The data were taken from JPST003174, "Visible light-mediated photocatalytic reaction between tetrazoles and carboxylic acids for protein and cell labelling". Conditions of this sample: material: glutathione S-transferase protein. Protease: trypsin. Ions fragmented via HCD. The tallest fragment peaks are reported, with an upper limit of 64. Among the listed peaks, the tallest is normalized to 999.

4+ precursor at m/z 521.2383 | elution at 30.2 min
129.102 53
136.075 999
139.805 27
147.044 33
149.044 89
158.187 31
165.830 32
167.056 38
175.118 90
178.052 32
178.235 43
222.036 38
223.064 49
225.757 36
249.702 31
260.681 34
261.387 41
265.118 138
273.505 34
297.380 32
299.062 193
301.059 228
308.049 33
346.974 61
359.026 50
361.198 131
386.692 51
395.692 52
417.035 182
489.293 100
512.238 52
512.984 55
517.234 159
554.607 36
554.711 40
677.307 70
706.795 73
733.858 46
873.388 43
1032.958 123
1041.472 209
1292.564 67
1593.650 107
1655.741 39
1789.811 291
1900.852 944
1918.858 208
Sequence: YEEH[Carbamidomethyl]LYERDEGDKWR, 0.35; else YE[Carbamidomethyl]EHLYERDEGDKWR, 0.15; else YEE[Carbamidomethyl]HLYERDEGDKWR, 0.15; else [Carbamidomethyl]-YEEHLYERDEGDKWR, 0.10; else other, 0.25
Localization is not certain.
Peaks accounted for (best match):
  136.075 Y immonium
  1900.852 y14-H2O
  1789.811 y13
  1041.472 precursor(2+)
  1918.858 y14
  265.118 a2
  361.198 y2
  1593.650 b12
  489.293 y3
  175.118 y1
  677.307 y10(2+)
  1292.564 b9
  395.692 y6(2+)
  386.692 y6-H2O(2+)
  733.858 y11(2+)